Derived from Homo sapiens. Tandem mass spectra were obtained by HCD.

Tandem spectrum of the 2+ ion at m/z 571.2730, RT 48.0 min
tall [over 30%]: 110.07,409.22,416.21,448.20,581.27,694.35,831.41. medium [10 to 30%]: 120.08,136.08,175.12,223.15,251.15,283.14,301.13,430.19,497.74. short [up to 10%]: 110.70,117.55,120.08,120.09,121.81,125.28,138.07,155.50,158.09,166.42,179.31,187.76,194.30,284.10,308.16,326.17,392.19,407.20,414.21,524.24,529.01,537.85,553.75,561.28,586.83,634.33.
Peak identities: imm H = 110.07; imm F = 120.08; imm Y = 136.08; y1-NH3 = 158.09; y1 = 175.12; internal HL-CO = 223.15; internal HL = 251.15; a2 = 283.14; internal YH = 301.13; y3-NH3 = 392.19; y7-H2O²⁺ = 407.20; y3 = 409.22; internal YHL = 414.21; y7²⁺ = 416.21; b3-H2O = 430.19; b3 = 448.20; y8²⁺ = 497.74; y4 = 524.24; b4 = 561.28; y5 = 581.27; y6 = 694.35; y7 = 831.41
Top hit: FYHLGDYAR
Probability correct: 99%
Molecular formula: C54H72N14O14 | Calculated mass: 1140.5352 Da | Explained intensity: 93% | Bond coverage: 7 of 8 | Species: Homo sapiens